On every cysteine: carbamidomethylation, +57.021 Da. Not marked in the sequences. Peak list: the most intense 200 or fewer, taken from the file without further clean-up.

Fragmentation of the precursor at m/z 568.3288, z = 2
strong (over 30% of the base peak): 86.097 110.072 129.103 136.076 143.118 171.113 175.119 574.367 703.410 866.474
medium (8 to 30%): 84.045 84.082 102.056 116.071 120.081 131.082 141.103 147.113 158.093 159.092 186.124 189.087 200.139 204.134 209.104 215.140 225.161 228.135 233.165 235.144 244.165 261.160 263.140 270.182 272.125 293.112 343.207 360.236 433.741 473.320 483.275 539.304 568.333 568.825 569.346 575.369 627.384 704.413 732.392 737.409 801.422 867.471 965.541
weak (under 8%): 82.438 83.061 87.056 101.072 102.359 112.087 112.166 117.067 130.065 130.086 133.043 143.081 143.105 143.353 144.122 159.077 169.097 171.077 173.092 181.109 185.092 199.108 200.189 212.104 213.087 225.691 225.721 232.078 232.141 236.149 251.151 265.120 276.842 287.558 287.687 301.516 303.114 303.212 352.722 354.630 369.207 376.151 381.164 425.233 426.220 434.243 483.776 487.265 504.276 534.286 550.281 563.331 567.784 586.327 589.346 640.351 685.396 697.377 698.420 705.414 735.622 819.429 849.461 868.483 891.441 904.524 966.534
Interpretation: GIVYETIGKR 99%
Calculated mass: 1134.6397 Da
Error: +2.9 ppm
Matched intensity: 56%
Cleavages seen: 8 of 9
Protein: ATP synthase subunit a (atpB, A0ABY6IEW8)
Location: 92-101
Taxon: Streptomyces peucetius
Residues the ladder does not order: G1-I2
What each peak is:
  84.045 immonium E-H2O
  84.082 immonium K-NH3
  86.097 immonium L/I
  102.056 immonium E
  112.087 immonium R-NH3
  136.076 immonium Y
  143.118 a_2
  144.122 a_2 M+1
  158.093 y_1-NH3
  171.113 b_2
  175.119 y_1
  186.124 int GK
  215.140 int TI
  235.144 int VY-CO
  236.149 int VY-CO M+1
  263.140 int VY
  265.120 int YE-CO
  270.182 b_3
  287.687 y_5^2
  293.112 int YE
  303.212 y_2
  343.207 y_3-NH3
  360.236 y_3
  433.741 y_7^2
  434.243 y_7^2 M+1
  473.320 y_4
  483.275 y_8^2
  483.776 y_8^2 M+1
  574.367 y_5
  575.369 y_5 M+1
  685.396 y_6-H2O
  703.410 y_6
  704.413 y_6 M+1
  705.414 y_6 M+2
  866.474 y_7
  867.471 y_7 M+1
  965.541 y_8

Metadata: The biological material was derived from Streptomyces peucetius subsp. caesius. The sample was digested using trypsin. The instrument was Q Exactive HF, and the fragmentation method was HCD.